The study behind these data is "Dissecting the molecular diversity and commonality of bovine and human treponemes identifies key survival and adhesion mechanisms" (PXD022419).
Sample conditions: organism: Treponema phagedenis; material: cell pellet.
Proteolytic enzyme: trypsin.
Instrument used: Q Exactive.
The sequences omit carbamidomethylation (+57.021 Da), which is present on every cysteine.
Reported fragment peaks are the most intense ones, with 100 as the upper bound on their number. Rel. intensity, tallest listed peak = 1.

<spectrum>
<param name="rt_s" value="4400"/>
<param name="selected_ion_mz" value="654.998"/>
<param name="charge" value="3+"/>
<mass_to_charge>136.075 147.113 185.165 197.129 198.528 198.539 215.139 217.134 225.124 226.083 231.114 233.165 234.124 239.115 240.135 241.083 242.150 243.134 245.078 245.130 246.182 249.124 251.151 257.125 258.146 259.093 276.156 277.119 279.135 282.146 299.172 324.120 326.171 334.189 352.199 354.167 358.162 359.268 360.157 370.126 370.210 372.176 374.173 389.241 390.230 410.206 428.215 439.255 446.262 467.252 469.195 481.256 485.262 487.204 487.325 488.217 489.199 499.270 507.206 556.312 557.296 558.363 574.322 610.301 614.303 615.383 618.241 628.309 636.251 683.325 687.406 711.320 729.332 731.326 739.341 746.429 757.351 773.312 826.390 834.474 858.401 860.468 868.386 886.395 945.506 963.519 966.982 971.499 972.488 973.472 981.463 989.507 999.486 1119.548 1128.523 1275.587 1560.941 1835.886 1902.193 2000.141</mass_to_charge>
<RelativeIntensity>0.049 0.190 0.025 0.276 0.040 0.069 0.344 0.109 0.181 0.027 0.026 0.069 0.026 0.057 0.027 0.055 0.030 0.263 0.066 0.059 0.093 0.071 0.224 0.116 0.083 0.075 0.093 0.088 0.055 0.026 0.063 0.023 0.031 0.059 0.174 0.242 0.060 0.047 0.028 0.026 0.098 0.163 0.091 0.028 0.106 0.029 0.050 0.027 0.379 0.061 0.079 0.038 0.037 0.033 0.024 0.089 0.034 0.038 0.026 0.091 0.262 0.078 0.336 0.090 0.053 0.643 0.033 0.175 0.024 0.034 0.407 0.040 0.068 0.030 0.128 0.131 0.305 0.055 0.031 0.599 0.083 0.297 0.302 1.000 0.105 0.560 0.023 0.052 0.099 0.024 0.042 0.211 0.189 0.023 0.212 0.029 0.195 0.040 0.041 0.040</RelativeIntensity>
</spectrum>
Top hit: EIELEDPFENMGAQLVK with an M+1 precursor (0.90)
Share of listed intensity explained: 32%; Observed mass: 1961.972 Da (M+1 peak)
Identified fragments: y1 at 147.11, a2 at 215.14, b2-H2O at 225.12, b2 at 243.13, y2 at 246.18, internal GAQ at 257.13, b3-H2O at 354.17, internal LED at 358.16, y3 at 359.27, internal DPF at 360.16, internal GAQL at 370.21, b3 at 372.18, internal PFE at 374.17, b4-H2O at 467.25, b4 at 485.26, internal ELED at 487.20, y4 at 487.33, internal PFEN at 488.22, internal EDPF at 489.20, y5 at 558.36, b5 at 614.30, y6 at 615.38, b6-H2O at 711.32, b6 at 729.33, y7 at 746.43, b7 at 826.39, y8 at 860.47, y9-H2O at 971.50, y9-NH3 at 972.49, y9 at 989.51, y10-NH3 at 1119.55
Probable co-eluting peptide: LHTFEEEIEFIQGLEK/3 at m/z 654.66, with b2 at 251.15, y2 at 276.16, b3 at 352.20, y3 at 389.24, y4 at 446.26, b4 at 499.27, y5 at 574.32, b5 at 628.31, y6 at 687.41, b6 at 757.35, y7 at 834.47, b7 at 886.40, y8 at 963.52, b8 at 999.49, b9 at 1128.52, b10 at 1275.59